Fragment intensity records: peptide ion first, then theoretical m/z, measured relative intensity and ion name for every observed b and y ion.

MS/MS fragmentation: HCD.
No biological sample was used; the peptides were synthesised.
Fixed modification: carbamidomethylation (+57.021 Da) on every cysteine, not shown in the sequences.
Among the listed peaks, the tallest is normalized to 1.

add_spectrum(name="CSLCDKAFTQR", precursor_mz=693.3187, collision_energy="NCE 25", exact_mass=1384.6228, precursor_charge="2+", data=[(1025.483,1.000,"y8"),(622.331,0.979,"y5"),(750.426,0.896,"y6"),(569.787,0.731,"y9^2"),(865.453,0.701,"y7"),(551.294,0.670,"y4"),(248.070,0.642,"b2"),(175.119,0.568,"y1"),(613.303,0.478,"y10^2"),(404.225,0.478,"y3"),(636.212,0.464,"b5"),(1138.567,0.416,"y9"),(361.154,0.352,"b3"),(513.245,0.303,"y8^2"),(835.344,0.259,"b7"),(982.412,0.192,"b8"),(521.185,0.176,"b4")])

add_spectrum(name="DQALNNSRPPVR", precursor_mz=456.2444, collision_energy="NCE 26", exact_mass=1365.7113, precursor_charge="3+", data=[(562.320,1.000,"y10^2"),(526.802,0.344,"y9^2"),(470.260,0.205,"y8^2"),(244.093,0.159,"b2"),(468.293,0.049,"y4"),(315.130,0.044,"b3"),(413.238,0.034,"y7^2"),(175.119,0.031,"y1"),(356.217,0.018,"y6^2"),(312.701,0.009,"y5^2"),(234.650,0.005,"y4^2"),(371.240,0.005,"y3"),(626.349,0.002,"y11^2")])

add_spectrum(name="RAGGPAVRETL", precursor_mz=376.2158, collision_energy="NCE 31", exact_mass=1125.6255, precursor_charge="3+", data=[(342.188,1.000,"b4"),(688.399,0.244,"y6"),(617.362,0.238,"y5"),(510.278,0.229,"b6"),(518.293,0.139,"y4"),(132.102,0.115,"y1"),(447.749,0.107,"b9^2"),(383.228,0.076,"b8^2"),(498.273,0.059,"b10^2")])

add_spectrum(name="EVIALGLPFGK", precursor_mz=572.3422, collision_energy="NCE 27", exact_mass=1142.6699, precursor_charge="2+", data=[(618.361,1.000,"y6"),(802.482,0.687,"y8"),(731.445,0.543,"y7"),(915.566,0.458,"y9"),(448.255,0.438,"y4"),(229.118,0.398,"b2"),(413.239,0.217,"b4"),(342.202,0.164,"b3"),(561.340,0.088,"y5"),(458.287,0.081,"y9^2"),(526.324,0.055,"b5"),(583.345,0.043,"b6"),(204.134,0.036,"y2"),(366.226,0.025,"y7^2"),(696.429,0.018,"b7"),(351.203,0.018,"y3"),(401.745,0.014,"y8^2"),(147.113,0.013,"y1"),(1014.635,0.009,"y10")])

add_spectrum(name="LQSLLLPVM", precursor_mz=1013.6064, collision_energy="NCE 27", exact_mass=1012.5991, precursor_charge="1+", data=[(555.350,1.000,"b5"),(346.180,0.710,"y3"),(668.434,0.570,"b6"),(459.264,0.488,"y4"),(442.266,0.471,"b4"),(329.182,0.236,"b3"),(242.150,0.178,"b2"),(864.555,0.058,"b8"),(249.127,0.034,"y2"),(765.487,0.032,"b7"),(572.348,0.020,"y5"),(772.464,0.016,"y7")])

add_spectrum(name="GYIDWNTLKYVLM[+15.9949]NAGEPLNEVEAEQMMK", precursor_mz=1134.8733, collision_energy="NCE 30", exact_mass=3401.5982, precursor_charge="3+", data=[(1418.665,1.000,"y12"),(965.443,0.540,"y8"),(221.092,0.471,"b2"),(737.332,0.444,"y6"),(1208.529,0.390,"y10"),(537.252,0.389,"y4"),(1254.615,0.349,"b10"),(709.836,0.342,"y12^2"),(866.375,0.323,"y7"),(1604.729,0.297,"y14"),(1466.768,0.286,"b12"),(147.113,0.280,"y1"),(1353.684,0.253,"b11"),(278.153,0.246,"y2"),(666.295,0.232,"y5"),(963.457,0.200,"b8")])

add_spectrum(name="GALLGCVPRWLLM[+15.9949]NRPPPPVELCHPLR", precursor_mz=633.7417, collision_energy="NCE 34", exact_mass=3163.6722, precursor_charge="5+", data=[(385.256,1.000,"y3"),(242.150,0.916,"b3"),(682.345,0.667,"y5"),(522.315,0.622,"y4"),(795.429,0.414,"y6"),(924.472,0.370,"y7"),(175.119,0.347,"y1"),(261.661,0.248,"y4^2"),(398.218,0.245,"y6^2"),(129.066,0.212,"b2"),(572.286,0.186,"b6"),(341.676,0.167,"y5^2"),(937.489,0.156,"y23^3"),(706.379,0.149,"y12^2"),(1120.593,0.124,"y9"),(1023.540,0.114,"y8"),(561.303,0.093,"y14^3"),(609.327,0.092,"y10^2"),(462.740,0.080,"y7^2"),(657.853,0.070,"y11^2"),(832.116,0.066,"y20^3"),(288.203,0.064,"y2"),(355.234,0.063,"b4"),(841.451,0.059,"y14^2"),(918.482,0.051,"y22^3"),(560.800,0.042,"y9^2"),(971.511,0.041,"y16^2"),(610.315,0.041,"y15^3"),(799.421,0.038,"b14^2"),(742.399,0.034,"b13^2")])

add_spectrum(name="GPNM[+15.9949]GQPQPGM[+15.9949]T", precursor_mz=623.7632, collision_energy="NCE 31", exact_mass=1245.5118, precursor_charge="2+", data=[(421.175,1.000,"y4"),(826.351,0.303,"b8"),(601.240,0.273,"b6"),(646.286,0.189,"y6"),(267.101,0.140,"y2"),(416.160,0.113,"b4"),(155.081,0.113,"b2"),(324.122,0.090,"y3"),(698.293,0.076,"b7")])

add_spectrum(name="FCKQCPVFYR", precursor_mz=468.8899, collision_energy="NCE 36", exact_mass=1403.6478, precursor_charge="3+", data=[(485.251,1.000,"y3"),(681.372,0.831,"y5"),(175.119,0.436,"y1"),(584.319,0.355,"y4"),(841.403,0.303,"y6"),(969.461,0.270,"y7"),(338.182,0.220,"y2"),(308.106,0.184,"b2"),(564.260,0.126,"b4"),(724.291,0.059,"b5"),(341.190,0.051,"y5^2"),(282.634,0.016,"b4^2"),(436.201,0.016,"b3"),(362.649,0.012,"b5^2"),(411.175,0.012,"b6^2")])